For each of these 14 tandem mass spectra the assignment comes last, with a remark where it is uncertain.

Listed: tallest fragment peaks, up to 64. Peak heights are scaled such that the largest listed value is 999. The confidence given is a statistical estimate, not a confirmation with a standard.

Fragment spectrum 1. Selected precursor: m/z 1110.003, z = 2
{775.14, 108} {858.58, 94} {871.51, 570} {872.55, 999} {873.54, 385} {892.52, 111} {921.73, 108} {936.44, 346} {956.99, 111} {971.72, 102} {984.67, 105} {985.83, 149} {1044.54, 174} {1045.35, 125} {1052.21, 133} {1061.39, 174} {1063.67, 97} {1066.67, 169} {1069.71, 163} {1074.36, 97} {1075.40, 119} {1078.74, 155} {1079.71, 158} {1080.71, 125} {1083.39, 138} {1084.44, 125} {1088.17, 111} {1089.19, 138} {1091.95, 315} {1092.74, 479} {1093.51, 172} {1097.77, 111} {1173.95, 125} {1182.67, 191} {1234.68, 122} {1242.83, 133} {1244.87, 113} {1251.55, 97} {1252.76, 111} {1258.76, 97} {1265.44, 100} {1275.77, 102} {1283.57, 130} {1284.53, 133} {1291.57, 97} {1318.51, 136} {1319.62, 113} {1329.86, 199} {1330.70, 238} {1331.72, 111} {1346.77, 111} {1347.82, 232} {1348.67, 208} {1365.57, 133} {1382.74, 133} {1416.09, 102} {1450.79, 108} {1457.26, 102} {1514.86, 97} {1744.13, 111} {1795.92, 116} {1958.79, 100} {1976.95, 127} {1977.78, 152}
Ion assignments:
936.44 y7
1251.55 y10
1265.44 b12-18
1283.57 b12
1365.57 y11
1958.79 b17-17
Interpretation: (pyro)-QPVEMGTQNTDVDYDWIPK
Confidence: weak, 60%

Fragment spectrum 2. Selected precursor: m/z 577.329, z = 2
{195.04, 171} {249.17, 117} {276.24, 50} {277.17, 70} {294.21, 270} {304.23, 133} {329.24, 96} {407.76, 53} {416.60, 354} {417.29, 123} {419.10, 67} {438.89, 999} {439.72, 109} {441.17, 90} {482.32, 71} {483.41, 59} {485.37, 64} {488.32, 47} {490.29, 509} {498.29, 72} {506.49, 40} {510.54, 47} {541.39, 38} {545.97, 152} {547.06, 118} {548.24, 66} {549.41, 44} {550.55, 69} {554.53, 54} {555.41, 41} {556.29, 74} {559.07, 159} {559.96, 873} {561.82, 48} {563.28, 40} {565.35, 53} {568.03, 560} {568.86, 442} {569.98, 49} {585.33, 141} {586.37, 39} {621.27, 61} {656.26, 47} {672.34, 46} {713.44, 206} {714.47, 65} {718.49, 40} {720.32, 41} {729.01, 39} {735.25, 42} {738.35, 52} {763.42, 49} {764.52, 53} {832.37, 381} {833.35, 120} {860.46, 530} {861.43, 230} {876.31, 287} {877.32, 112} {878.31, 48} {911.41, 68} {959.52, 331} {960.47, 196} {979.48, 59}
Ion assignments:
195.04 b2
294.21 b3
441.17 b4
490.29 b9^2+
498.29 y4
568.03 precursor-18^2+
585.33 y5
586.37 y5 isotope
656.26 b6
713.44 y6
714.47 y6 isotope
735.25 b7-18
860.46 y7
861.43 y7 isotope
959.52 y8
960.47 y8 isotope
979.48 b9
Interpretation: GHVFQSPIIR
Confidence: very strong, 99%
Share of listed intensity explained: 36% | Bonds covered: 6 of 9 | Protein's organism: Magallana gigas

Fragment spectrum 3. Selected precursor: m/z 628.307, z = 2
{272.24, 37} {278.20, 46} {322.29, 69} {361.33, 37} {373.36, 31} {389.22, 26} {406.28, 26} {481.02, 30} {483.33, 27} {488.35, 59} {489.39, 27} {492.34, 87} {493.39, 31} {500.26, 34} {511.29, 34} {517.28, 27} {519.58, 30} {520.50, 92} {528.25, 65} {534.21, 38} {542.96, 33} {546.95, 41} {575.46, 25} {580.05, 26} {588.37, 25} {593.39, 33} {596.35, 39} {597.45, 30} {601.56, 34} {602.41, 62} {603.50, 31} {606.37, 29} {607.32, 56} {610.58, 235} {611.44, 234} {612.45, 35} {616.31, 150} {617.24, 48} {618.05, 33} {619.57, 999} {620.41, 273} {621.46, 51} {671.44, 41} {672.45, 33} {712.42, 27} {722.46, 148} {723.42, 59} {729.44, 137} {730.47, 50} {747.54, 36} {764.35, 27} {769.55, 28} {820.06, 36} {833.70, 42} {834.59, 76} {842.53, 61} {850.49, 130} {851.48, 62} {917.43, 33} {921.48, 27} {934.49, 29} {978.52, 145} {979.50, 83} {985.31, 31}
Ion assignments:
278.20 b2
322.29 y2
389.22 b4-17
406.28 b4
492.34 y4
493.39 y4 isotope
517.28 b5-17
534.21 b5
607.32 a6
619.57 precursor-18^2+
722.46 y6
723.42 y6 isotope
764.35 b7
850.49 y7
851.48 y7 isotope
917.43 b9-17
921.48 y8
934.49 b9
978.52 y9
979.50 y9 isotope
Interpretation: YNGAQTEGIFR
Confidence: very strong, 99%
Share of listed intensity explained: 46% | Bonds covered: 6 of 10

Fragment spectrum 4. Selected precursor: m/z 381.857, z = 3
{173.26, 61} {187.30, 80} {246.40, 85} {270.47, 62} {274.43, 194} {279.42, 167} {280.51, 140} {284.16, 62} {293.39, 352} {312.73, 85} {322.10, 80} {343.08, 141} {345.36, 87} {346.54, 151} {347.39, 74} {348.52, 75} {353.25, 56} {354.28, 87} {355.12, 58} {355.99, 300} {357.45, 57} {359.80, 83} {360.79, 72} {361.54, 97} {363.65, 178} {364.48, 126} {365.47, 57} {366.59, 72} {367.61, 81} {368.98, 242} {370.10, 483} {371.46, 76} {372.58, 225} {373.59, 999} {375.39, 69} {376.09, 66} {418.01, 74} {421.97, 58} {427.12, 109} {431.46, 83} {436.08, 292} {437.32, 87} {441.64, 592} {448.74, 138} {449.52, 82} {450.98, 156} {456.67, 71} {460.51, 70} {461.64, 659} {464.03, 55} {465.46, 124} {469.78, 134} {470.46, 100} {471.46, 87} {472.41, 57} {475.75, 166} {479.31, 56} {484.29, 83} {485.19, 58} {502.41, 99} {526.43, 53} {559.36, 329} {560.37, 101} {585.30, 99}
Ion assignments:
274.43 y2
293.39 b5^2+
322.10 b6^2+ or y6-18^2+
353.25 b3
373.59 y3
436.08 b8^2+
484.29 b4
502.41 y4
559.36 y5
560.37 y5 isotope
585.30 b5
Interpretation: THNMTGEVVR
Confidence: strong, 95%
Share of listed intensity explained: 28% | Bonds covered: 6 of 9

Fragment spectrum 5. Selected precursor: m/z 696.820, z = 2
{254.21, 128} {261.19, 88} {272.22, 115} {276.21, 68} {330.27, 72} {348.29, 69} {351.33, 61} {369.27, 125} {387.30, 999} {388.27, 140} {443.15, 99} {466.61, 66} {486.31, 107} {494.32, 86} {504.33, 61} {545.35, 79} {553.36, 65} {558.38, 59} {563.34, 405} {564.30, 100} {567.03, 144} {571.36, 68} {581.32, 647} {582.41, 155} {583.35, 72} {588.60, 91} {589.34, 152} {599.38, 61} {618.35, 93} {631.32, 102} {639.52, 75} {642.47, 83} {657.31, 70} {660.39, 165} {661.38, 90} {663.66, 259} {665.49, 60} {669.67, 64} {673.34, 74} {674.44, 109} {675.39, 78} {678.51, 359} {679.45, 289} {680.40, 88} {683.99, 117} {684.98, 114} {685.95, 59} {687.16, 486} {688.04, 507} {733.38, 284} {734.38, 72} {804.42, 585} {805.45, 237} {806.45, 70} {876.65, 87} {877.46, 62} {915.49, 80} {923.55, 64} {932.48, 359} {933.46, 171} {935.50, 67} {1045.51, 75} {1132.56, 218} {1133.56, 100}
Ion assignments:
261.19 b2
276.21 y2
330.27 b3-18
348.29 b3
443.15 b4-18
486.31 y4-18
504.33 y4
567.03 y10^2+
571.36 b5-18
589.34 b5
618.35 y5
631.32 y11^2+
660.39 b6
661.38 b6 isotope
688.04 precursor-18^2+
733.38 y6
734.38 y6 isotope
804.42 y7
805.45 y7 isotope
915.49 y8-17
932.48 y8
933.46 y8 isotope
1045.51 y9
1132.56 y10
1133.56 y10 isotope
Interpretation: MESLQADNDITR
Confidence: strong, 90%
Share of listed intensity explained: 40% | Bonds covered: 9 of 11

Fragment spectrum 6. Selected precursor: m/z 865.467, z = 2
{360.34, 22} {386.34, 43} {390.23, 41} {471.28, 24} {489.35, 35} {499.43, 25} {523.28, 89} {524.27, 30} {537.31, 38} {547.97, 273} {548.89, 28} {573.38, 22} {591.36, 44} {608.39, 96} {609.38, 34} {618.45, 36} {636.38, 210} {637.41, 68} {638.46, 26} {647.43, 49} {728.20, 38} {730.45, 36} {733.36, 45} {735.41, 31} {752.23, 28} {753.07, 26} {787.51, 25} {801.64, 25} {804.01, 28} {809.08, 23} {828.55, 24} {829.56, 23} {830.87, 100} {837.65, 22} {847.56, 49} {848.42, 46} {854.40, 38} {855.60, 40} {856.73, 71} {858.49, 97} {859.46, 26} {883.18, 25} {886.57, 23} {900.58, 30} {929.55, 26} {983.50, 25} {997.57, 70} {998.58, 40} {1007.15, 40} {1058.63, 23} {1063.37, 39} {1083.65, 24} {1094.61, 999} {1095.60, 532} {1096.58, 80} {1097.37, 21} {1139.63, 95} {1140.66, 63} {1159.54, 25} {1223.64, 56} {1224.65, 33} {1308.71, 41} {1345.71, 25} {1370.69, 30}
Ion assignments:
360.34 b3
471.28 y4-18
547.97 y11^2+
608.39 a5
618.45 b5-18
636.38 b5
637.41 b5 isotope
647.43 y6
733.36 b6
735.41 y14^2+
900.58 y9
997.57 y10
998.58 y10 isotope
1083.65 b10
1094.61 y11
1095.60 y11 isotope
1370.69 y13
Interpretation: IFVFEPPPGVSANLSR
Confidence: very strong, 99%
Share of listed intensity explained: 58% | Bonds covered: 6 of 15

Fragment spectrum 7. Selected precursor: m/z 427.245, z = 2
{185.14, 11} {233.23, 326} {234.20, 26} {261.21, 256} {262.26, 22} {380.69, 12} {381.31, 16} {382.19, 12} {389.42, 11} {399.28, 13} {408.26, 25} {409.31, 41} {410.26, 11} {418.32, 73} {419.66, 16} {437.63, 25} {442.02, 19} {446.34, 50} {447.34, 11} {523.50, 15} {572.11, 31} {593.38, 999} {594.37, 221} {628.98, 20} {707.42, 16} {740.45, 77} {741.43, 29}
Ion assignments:
233.23 a2
261.21 b2
408.26 b3
418.32 precursor-18^2+
446.34 y4
593.38 y5
594.37 y5 isotope
707.42 b6
740.45 y6
741.43 y6 isotope
Interpretation: LFFGLEK
Confidence: very strong, 98%
Share of listed intensity explained: 87% | Bonds covered: 4 of 6 | Protein's organism: Magallana gigas

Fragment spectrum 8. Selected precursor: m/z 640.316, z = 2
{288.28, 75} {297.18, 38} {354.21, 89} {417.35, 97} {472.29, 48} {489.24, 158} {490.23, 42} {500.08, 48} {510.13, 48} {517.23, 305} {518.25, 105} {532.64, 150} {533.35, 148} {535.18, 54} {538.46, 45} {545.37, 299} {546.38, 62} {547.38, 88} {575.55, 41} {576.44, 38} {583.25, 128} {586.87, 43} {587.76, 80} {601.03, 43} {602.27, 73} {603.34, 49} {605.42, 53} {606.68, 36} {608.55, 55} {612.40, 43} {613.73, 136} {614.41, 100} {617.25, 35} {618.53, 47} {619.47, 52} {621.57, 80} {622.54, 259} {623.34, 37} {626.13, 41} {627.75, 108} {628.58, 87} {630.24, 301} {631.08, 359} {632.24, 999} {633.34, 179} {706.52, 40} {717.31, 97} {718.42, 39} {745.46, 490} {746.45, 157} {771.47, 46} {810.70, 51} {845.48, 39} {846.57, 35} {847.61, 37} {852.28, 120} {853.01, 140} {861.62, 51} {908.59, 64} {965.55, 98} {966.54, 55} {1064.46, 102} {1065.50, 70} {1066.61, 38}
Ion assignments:
288.28 y2
297.18 b3-18
354.21 b4-18
417.35 y3
517.23 b5-18
535.18 b5
545.37 y5
546.38 y5 isotope
547.38 y10^2+
614.41 y6-18
630.24 b6-18
631.08 precursor-18^2+
632.24 y6
633.34 y6 isotope
717.31 b7-18
745.46 y7
746.45 y7 isotope
845.48 b9-18
908.59 y8
965.55 y9
966.54 y9 isotope
Interpretation: EGQGYISGAELR
Confidence: very strong, 99%
Share of listed intensity explained: 56% | Bonds covered: 8 of 11

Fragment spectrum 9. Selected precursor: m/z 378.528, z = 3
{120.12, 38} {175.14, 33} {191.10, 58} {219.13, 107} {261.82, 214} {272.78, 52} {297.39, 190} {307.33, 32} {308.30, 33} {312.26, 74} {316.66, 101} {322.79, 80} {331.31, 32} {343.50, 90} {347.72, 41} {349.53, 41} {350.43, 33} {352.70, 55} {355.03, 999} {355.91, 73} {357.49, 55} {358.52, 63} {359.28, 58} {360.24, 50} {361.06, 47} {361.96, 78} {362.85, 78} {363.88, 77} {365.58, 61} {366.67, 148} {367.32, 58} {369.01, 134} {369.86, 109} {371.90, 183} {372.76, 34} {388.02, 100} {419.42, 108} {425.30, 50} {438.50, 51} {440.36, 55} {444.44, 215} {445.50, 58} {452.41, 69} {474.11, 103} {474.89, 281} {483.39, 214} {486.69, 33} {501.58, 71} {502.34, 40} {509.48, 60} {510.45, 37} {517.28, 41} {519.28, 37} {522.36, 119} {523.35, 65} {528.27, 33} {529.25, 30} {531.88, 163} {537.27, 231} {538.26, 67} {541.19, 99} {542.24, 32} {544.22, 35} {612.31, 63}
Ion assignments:
175.14 y1
261.82 y4^2+
297.39 y5^2+ or b3
312.26 y2
355.03 y9^3+ or b7^2+
419.42 y7^2+
425.30 y3
483.39 y8^2+
522.36 y4
531.88 y9^2+
541.19 b5
542.24 b5 isotope
612.31 b6
Interpretation: APQDEAPIHR
Confidence: very strong, 99%
Share of listed intensity explained: 38% | Bonds covered: 8 of 9

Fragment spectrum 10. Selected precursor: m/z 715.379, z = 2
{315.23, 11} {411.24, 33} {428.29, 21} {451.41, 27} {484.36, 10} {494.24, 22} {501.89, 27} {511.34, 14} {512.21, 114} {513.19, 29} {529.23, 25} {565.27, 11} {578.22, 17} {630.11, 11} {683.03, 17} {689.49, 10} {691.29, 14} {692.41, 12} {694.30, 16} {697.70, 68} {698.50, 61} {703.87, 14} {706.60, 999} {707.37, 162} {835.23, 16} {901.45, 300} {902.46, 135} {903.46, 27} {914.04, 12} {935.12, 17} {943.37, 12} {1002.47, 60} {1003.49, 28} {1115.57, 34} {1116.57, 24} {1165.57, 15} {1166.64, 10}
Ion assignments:
411.24 b3-17
428.29 b3
451.41 y8^2+
501.89 y9^2+
512.21 b4-17
513.19 b4-17 isotope
529.23 b4
578.22 y5
706.60 precursor-18^2+
901.45 y8
902.46 y8 isotope
1002.47 y9
1003.49 y9 isotope
1115.57 y10
1116.57 y10 isotope
Interpretation: QWLTPLLNGEMK
Confidence: strong, 90%
Share of listed intensity explained: 77% | Bonds covered: 4 of 11

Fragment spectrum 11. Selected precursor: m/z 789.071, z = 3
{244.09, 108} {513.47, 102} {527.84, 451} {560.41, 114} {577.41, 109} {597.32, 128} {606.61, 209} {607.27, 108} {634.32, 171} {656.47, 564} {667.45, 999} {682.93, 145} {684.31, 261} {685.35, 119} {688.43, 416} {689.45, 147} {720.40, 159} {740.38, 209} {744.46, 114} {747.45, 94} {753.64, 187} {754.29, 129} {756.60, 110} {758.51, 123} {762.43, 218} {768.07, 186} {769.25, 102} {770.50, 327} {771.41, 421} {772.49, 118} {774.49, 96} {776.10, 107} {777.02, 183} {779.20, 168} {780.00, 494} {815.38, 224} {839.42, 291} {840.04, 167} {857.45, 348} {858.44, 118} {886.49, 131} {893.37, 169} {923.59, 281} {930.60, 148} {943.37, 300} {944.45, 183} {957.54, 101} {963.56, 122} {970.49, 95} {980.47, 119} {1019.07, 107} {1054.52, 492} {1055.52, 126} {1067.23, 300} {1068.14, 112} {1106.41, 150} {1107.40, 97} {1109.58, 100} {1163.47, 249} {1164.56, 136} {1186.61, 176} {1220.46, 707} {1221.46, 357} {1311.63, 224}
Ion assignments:
244.09 y2-18
527.84 y10^2+
577.41 y11^2+
607.27 b10^2+
656.47 b11^2+
688.43 y6
689.45 y6 isotope
740.38 b13^2+
815.38 y15^2+
839.42 b15^2+
886.49 y8
957.54 y9
970.49 b8
1054.52 y10
1055.52 y10 isotope
1311.63 b11
Interpretation: ELLQDHSM(ox)LEVPAVVPELSSR
Confidence: strong, 90%
Share of listed intensity explained: 27% | Bonds covered: 7 of 20

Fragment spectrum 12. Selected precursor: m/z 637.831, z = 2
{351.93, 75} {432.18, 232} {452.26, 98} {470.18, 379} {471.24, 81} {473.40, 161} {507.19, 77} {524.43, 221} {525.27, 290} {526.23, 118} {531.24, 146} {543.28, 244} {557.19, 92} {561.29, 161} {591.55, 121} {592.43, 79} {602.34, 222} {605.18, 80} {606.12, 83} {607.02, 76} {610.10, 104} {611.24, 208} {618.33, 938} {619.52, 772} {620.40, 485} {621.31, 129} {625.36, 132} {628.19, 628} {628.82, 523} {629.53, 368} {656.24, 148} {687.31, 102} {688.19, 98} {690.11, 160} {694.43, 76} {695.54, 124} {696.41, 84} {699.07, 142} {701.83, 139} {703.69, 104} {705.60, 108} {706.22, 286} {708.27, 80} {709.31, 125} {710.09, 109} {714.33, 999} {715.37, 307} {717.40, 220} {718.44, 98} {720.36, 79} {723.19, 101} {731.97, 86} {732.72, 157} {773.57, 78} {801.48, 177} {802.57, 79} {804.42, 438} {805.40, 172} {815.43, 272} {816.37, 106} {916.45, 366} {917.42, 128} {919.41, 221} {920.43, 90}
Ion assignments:
473.40 y5
543.28 b6-18 or y6-17
561.29 b6
628.82 precursor-18^2+
714.33 y8
815.43 y9
816.37 y9 isotope
916.45 y10
917.42 y10 isotope
Interpretation: TGSITTPGSPTAGK
Confidence: strong, 90%
Share of listed intensity explained: 22% | Bonds covered: 4 of 13

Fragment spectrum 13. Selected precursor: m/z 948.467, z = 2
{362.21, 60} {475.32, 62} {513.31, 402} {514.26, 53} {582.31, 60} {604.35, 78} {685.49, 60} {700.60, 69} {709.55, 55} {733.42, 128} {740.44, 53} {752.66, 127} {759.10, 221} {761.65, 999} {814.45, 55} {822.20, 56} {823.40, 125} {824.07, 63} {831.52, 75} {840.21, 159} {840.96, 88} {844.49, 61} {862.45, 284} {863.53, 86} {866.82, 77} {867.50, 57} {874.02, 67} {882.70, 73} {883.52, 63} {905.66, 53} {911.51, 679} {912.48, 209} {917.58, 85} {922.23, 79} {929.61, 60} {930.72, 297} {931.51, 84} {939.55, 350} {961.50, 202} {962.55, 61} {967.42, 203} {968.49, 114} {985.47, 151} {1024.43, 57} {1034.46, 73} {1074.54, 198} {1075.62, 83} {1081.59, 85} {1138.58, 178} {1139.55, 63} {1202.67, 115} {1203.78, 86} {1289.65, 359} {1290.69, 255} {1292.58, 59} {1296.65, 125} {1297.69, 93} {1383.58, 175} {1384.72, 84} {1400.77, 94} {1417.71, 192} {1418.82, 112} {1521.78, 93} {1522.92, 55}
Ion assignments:
362.21 b3-18
475.32 y4
604.35 y5
709.55 y12^2+
733.42 y6
759.10 y13^2+
814.45 y14-18^2+
823.40 y14^2+
844.49 y7-18
862.45 y7
863.53 y7 isotope
939.55 precursor-18^2+
961.50 y8
962.55 y8 isotope
1034.46 b9
1074.54 y9
1075.62 y9 isotope
1202.67 y10
1203.78 y10 isotope
1289.65 y11
1290.69 y11 isotope
1292.58 b11
1400.77 y12-17
1417.71 y12
1418.82 y12 isotope
Interpretation: YSEVQSQLVEEEEKAK
Confidence: very strong, 99%
Share of listed intensity explained: 38% | Bonds covered: 11 of 15 | Protein's organism: Magallana gigas

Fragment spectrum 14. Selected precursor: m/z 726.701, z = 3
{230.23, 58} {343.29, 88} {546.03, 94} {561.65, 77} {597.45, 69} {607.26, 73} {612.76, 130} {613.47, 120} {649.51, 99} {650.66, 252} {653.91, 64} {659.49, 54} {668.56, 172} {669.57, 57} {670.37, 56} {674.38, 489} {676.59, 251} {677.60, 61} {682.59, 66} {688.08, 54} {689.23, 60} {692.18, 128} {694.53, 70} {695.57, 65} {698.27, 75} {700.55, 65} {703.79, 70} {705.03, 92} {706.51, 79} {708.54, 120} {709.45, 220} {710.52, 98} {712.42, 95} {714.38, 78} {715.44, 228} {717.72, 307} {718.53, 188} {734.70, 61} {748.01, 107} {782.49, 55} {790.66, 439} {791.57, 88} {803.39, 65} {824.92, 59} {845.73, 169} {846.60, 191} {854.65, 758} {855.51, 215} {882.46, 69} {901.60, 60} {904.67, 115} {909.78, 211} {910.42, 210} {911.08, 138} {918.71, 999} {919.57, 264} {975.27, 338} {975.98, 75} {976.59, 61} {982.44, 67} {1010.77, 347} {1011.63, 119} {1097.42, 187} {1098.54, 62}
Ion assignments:
230.23 b3
343.29 b4
597.45 y11^2+
612.76 y17^3+
650.66 y18^3+
674.38 y19^3+
676.59 y13^2+
694.53 b7-18
712.42 b7
790.66 y15^2+
854.65 y16^2+
918.71 y17^2+
975.27 y18^2+
1010.77 y19^2+
Interpretation: SAALQQLDGTAGNNNSYLGKR
Confidence: strong, 90%
Share of listed intensity explained: 44% | Bonds covered: 8 of 20

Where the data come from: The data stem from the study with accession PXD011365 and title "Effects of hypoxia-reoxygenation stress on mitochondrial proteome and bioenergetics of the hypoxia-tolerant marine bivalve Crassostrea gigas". Sample source (organism): Magallana gigas. Proteins were subjected to digestion with trypsin. Fragment tolerance: 0.5 m/z.